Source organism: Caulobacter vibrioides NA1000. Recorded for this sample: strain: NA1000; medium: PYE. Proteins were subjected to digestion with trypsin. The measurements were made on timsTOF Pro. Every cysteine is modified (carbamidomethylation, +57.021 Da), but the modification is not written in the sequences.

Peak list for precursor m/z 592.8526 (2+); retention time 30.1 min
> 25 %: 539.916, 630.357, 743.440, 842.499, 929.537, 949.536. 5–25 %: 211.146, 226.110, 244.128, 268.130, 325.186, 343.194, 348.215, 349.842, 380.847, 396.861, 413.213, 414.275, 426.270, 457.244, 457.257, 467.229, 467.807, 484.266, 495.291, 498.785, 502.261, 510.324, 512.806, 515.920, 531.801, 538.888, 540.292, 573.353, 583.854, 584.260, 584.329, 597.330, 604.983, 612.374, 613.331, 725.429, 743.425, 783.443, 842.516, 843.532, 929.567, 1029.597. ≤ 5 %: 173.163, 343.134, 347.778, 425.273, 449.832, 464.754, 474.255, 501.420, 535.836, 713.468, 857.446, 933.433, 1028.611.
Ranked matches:
#1 GVVSVIGVQQAK | 99%
Molecular formula: C52H93N15O16
Monoisotopic mass: 1183.6925 Da
Matched intensity: 43%
Bonds covered: 6 of 11
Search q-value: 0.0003
From protein: Sorbitol dehydrogenase (CCNA_02929, A0A0H3CDG6)
Position in protein: 259-270
Protein's organism: Caulobacter vibrioides
Observed mass: 1183.691 Da
Fragment annotation: 325.186 -> b4-H2O+, 343.194 -> b4+, 413.213 -> internal-GVQQ, 457.244 -> y4-NH3+, 583.854 -> prec-H2O++, 584.329 -> prec-NH3++, 612.374 -> b7+, 613.331 -> y6-NH3+, 630.357 -> y6+, 743.440 -> y7+, 842.516 -> y8+, 929.537 -> y9+, 949.536 -> b10-H2O+, 1028.611 -> y10+